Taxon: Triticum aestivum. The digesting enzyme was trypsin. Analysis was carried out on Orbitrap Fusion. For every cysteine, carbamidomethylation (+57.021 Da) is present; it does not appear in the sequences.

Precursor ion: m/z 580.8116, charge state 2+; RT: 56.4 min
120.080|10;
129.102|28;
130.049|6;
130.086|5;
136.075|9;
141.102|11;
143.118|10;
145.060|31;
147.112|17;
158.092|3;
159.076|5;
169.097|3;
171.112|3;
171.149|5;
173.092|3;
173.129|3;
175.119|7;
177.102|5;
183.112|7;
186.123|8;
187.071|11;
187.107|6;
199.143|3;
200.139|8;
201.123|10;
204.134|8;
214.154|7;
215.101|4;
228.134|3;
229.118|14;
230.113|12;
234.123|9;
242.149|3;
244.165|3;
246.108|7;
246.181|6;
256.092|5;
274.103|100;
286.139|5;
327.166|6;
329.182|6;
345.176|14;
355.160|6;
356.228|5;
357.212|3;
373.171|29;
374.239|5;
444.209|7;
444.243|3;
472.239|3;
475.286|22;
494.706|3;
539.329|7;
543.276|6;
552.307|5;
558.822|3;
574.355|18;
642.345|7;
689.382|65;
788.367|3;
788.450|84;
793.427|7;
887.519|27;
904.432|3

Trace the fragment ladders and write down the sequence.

Taking the precursor at m/z 580.8116 with its charge of 2+, we get a neutral mass of 1159.609 Da.

y series read C-terminus first; origin at water plus a proton (19.018):
y1 147.112: +128.094 = K
y2 246.181: +99.069 = V
y3 374.239: +128.058 = Q
y4 475.286: +101.047 = T
y5 574.355: +99.069 = V
y6 689.382: +115.027 = D
y7 788.450: +99.068 = V
y8 887.519: +99.069 = V
Last y ion to MH+: 273.10 = perhaps C(+57.02) + L/I, or S + W (order unknown)

The b-ion series, read from the N-terminus, with a start of 1.007 (one proton):
b2 145.060: +144.053 = perhaps G + S (order unknown)
b3 274.103: +129.043 = E
b4 373.171: +99.068 = V
b5 472.239: +99.068 = V

Combined: {144.053}EVVDVTQVK. These steps give only the mass of each gap.

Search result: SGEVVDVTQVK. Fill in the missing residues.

Gap 144.053 -> SG (144.053)
Its calculated mass is 1159.608 Da, and the precursor gives 1159.609.

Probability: 99%
Fragment matches: 147.112 y(1); 246.181 y(2); 374.239 y(3); 475.286 y(4); 574.355 y(5); 689.382 y(6); 788.450 y(7); 887.519 y(8); 145.060 b(2); 274.103 b(3); 373.171 b(4); 472.239 b(5); 129.102 y(1)-18; 130.086 y(1)-17; 356.228 y(3)-18; 357.212 y(3)-17; 256.092 b(3)-18; 355.160 b(4)-18; 246.108 a(3); 345.176 a(4); 444.243 a(5); 159.076 GE-28 internal; 171.149 VV-28 internal; 173.129 VT-28 internal; 183.112 VT-18 internal; 187.071 GE internal; 187.107 VD-28 internal; 199.143 VV internal; 200.139 QV-28 internal; 201.123 VT internal; 215.101 VD internal; 228.134 QV internal; 229.118 EV internal; 230.113 TQ internal; 286.139 GEV internal; 329.182 VTQ internal; 444.209 DVTQ internal